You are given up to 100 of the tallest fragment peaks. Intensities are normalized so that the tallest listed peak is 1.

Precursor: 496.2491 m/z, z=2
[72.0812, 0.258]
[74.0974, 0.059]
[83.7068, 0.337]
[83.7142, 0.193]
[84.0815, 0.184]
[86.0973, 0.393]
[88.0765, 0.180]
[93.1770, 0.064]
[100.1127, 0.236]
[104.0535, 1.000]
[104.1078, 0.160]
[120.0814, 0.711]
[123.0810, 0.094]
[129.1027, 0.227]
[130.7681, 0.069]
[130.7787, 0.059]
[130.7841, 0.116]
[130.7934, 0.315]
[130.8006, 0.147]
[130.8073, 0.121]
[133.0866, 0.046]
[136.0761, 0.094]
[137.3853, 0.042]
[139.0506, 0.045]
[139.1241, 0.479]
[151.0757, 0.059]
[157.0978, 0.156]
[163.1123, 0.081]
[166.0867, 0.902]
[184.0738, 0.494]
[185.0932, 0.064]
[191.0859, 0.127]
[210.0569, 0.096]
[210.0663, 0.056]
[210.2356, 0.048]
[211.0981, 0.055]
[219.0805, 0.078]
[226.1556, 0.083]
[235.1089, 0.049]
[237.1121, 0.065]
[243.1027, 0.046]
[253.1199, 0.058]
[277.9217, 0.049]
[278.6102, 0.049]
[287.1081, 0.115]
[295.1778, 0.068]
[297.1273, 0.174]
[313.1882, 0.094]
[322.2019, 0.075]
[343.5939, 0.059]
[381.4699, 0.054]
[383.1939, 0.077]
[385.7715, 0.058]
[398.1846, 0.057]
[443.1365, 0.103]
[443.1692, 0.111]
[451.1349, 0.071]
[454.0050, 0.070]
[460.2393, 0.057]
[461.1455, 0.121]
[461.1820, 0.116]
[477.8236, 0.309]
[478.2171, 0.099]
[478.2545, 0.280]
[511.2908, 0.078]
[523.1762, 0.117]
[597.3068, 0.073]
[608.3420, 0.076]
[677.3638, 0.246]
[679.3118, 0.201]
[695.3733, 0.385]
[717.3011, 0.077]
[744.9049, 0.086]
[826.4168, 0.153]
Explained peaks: 84.0815 is Imm-K-17; 104.0535 is Imm-M; 120.0814 is Imm-F; 157.0978 is a2; 166.0867 is y1; 185.0932 is b2; 295.1778 is b3-18; 297.1273 is y2; 313.1882 is b3; 383.1939 is internal PPTS; 608.3420 is b6; 677.3638 is b7-18; 679.3118 is y6; 695.3733 is b7; 826.4168 is b8
Likeliest peptide: SPKPPTSMF
ID confidence: 0.99
Modifications: none | Calculated mass: 990.4845 Da | Share of listed intensity explained: 38% | Bonds covered: 5 of 8 | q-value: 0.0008 | Source protein: Transcription factor 12 (TCF12, Q99081) | Neutral mass: 990.484 Da

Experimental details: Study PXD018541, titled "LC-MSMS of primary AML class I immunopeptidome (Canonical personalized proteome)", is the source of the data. The sample comes from Homo sapiens. Sample conditions: material: leukemic blasts; clinical group: acute myeloid leukemia; extract: MHC class I peptides. Peptides analyzed as is, no protease digest. MS instrument: Q Exactive HF.